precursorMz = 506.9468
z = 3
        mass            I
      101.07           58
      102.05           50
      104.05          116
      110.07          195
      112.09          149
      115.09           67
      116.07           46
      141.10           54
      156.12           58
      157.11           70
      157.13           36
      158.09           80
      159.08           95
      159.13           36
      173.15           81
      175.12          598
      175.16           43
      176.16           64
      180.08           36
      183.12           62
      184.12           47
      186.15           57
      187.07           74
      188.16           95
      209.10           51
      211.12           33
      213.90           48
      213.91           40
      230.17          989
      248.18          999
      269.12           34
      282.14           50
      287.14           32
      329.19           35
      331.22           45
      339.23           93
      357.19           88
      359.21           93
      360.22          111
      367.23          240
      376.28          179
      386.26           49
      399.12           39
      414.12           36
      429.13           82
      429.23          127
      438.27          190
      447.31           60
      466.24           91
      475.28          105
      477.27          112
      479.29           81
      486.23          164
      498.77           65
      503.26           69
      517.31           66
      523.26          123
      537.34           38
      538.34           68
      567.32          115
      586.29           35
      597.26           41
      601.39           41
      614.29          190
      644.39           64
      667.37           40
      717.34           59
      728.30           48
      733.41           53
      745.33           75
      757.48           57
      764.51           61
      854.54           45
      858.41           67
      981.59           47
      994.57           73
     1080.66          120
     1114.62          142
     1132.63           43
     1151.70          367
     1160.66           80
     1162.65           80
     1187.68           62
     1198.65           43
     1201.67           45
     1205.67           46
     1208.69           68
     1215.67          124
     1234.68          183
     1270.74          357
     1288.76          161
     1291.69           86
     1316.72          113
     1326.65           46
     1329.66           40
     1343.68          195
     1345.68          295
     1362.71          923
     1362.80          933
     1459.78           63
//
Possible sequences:
#1 RAEEQMLK[+229.1629]ER | 99%
Modified residues: a TMT 6/10/11-plex tag on K8 | Chemical formula: C60[13C]4H112N19[15N]O20S | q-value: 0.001 | Protein: Eukaryotic translation initiation factor 3 subunit A (EIF3A, Q14152) | Protein positions: 817-826 | Protein's organism: Homo sapiens | Stretches of unproven order: none
Fragment matches: y1 at 175.12, y3 2+ at 331.22, y6 2+ at 517.31, y7 at 1162.65, y8 at 1291.69, y9 at 1362.71, b3 at 357.19, b4 at 486.23, b5 at 614.29, b6 at 745.33, b7 at 858.41, b8 at 1215.67, y1-H2O at 157.11, y1-NH3 at 158.09, y2-NH3 at 287.14, y3-NH3 at 644.39, y4-NH3 at 757.48, b2-NH3 at 211.12, b5-NH3 at 597.26, b6-NH3 at 728.30, b8-NH3 at 1198.65, a3 at 329.19, a5 at 586.29, a6 at 717.34, a8 at 1187.68, imm Q at 101.07, imm E at 102.05, imm M at 104.05, imm R-NH3 at 112.09, intact tag at 230.17

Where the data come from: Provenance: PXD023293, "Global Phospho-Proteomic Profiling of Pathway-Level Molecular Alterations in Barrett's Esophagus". Material from Homo sapiens was analysed. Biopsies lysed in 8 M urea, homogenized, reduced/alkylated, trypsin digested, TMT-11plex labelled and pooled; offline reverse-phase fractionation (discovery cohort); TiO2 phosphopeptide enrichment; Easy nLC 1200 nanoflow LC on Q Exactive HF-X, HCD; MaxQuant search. Sample conditions: material: esophageal biopsy; multiplexed: Barrett's esophagus, paired adjacent normal and non-Barrett's control biopsies. Proteins were subjected to digestion with trypsin. Instrument for these spectra: Q Exactive HF-X. Fragment peaks have been charge-reduced to 1+ wherever their charge could be determined.